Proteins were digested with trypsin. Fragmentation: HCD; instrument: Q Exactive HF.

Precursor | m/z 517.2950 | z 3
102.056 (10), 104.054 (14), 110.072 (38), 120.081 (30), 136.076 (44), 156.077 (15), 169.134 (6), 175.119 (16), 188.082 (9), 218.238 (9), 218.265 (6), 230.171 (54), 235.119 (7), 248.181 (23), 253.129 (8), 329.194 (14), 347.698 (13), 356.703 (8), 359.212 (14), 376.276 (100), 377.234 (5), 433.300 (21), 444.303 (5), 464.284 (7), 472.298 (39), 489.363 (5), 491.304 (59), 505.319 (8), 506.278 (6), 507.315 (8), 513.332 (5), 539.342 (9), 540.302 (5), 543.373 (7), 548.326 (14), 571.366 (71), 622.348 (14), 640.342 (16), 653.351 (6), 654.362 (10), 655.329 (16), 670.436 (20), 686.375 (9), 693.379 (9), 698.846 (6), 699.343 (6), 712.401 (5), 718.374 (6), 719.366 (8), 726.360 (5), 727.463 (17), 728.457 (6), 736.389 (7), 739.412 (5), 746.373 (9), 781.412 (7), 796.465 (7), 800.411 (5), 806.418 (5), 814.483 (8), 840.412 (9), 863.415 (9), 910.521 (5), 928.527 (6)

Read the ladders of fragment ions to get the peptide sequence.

Precursor record: m/z 517.2950 | charge 3+ | neutral mass 1548.863 Da.

y series, read from the C-terminus, beginning at water plus a proton (19.018):
y1 376.276: +357.258 = K(+229.16)
y2 491.304: +115.028 = D
y3 622.348: +131.044 = M
y4 736.389: +114.041 = N
From the end of the y ladder to the whole peptide (MH+): 813.48 = a gap (residues unknown)

With a proton (1.007) as the starting point, the b ladder from the N-terminus reads:
b1 359.212: +358.205 = E with the terminal +229.16
b2 472.298: +113.086 = L/I
b3 571.366: +99.068 = V
b4 670.436: +99.070 = V
b5 727.463: +57.027 = G
b6 814.483: +87.020 = S
b7 928.527: +114.044 = N
From the final b ion to the whole peptide (MH+ minus water): 603.33 = a gap (residues unknown)

Match: (tmt)-EIVVGSNMDK(tmt), calculated mass 1548.859 Da. The steps do not tell L from I, so the letters chosen there are not shown by the ladders.

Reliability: confident, 99%
Matched peaks: {"imm(E)": 102.056, "imm(M)": 104.054, "whole tag": 230.171, "b1": 359.212, "y1": 376.276, "a2": 444.303, "b2": 472.298, "y2": 491.304, "a3": 543.373, "b3": 571.366, "y3": 622.348, "b4": 670.436, "y4-H2O": 718.374, "y4-NH3": 719.366, "b5": 727.463, "y4": 736.389, "b6-H2O": 796.465, "b6": 814.483, "y6-NH3": 863.415, "b7-H2O": 910.521, "b7": 928.527}